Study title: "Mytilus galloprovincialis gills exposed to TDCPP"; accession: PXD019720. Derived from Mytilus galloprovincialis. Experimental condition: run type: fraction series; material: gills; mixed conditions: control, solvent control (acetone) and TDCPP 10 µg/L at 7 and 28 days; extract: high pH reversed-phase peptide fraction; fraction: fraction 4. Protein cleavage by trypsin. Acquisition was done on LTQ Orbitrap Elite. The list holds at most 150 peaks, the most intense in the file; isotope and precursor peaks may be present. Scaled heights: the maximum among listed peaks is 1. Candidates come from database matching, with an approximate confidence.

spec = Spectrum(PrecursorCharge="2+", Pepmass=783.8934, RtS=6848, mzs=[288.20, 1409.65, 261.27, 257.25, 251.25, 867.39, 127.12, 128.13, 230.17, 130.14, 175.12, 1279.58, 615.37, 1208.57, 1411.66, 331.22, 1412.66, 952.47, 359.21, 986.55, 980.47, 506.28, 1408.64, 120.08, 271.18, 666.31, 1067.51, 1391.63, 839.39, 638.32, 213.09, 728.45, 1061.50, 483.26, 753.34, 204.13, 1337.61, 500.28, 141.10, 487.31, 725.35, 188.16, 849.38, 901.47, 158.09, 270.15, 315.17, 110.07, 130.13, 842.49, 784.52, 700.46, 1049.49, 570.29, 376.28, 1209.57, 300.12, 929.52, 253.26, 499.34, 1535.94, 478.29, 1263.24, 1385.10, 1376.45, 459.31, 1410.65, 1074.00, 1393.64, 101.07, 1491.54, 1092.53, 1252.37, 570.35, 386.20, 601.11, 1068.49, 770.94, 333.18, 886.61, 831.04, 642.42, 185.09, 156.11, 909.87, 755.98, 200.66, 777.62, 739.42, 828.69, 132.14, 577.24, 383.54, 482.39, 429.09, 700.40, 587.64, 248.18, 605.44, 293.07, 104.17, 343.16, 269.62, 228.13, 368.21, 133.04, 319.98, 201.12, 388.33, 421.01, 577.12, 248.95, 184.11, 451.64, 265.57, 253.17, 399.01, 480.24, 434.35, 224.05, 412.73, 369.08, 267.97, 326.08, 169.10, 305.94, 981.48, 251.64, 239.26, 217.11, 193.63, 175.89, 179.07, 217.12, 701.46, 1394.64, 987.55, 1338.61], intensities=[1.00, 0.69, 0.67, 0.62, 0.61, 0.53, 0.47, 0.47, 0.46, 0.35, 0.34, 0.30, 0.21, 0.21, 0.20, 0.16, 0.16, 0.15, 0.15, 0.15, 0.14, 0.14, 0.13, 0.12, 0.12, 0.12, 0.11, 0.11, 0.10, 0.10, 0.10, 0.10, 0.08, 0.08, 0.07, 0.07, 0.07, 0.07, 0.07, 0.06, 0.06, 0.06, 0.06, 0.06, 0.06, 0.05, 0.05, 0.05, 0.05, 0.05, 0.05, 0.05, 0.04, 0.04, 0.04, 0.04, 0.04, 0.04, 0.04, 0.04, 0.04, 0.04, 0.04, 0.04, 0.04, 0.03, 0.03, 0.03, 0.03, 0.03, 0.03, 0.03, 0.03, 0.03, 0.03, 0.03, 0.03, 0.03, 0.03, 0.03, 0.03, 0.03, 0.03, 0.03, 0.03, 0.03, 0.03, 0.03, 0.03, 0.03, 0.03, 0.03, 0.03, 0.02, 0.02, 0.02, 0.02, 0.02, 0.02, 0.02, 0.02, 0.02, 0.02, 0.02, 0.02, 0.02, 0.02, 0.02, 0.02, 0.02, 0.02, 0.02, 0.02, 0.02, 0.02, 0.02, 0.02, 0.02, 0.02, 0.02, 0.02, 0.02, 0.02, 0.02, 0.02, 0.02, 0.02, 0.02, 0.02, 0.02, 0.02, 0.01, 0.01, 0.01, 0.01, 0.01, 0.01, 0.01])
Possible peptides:
1) [TMT6plex]-EFC[Carbamidomethyl]SNLSPDIR	99%
Modifications: a TMT 6/10/11-plex tag on the N-terminus and carbamidomethylation on C3
Elemental formula: C64[13C]4H108N17[15N]O22S
Calculated mass: 1565.7711 Da
Mass error: +0.7 ppm
Explained intensity: 51%
Backbone bonds with an ion: 9 of 10
Protein match: Serine/threonine-protein phosphatase 2A regulatory subunit A (MGAL_10B028679, A0A8B6HB25)
Order not fixed by the main ion series: P8-D9
Peaks accounted for:
288.20,y2
867.39,b5
127.12,reporter ion
128.13,reporter ion
230.17,intact tag
130.14,reporter ion
175.12,y1
1279.58,b9
1208.57,y10
331.22,a1
952.47,a6
359.21,b1
980.47,b6
506.28,b2
120.08,imm F
271.18,y2-NH3
666.31,b3
1067.51,b7
839.39,a5
638.32,a3
1061.50,y9
483.26,y4-NH3
753.34,b4
500.28,y4
725.35,a4
849.38,b5-H2O
901.47,y8
158.09,y1-NH3
315.17,SNL internal
130.13,reporter ion
1049.49,b7-H2O
570.29,y5-NH3
1209.57,y10 13C
300.12,SPD internal
478.29,a2
386.20,y3-NH3
700.40,y6
133.04,imm C(cam)
981.48,b6 13C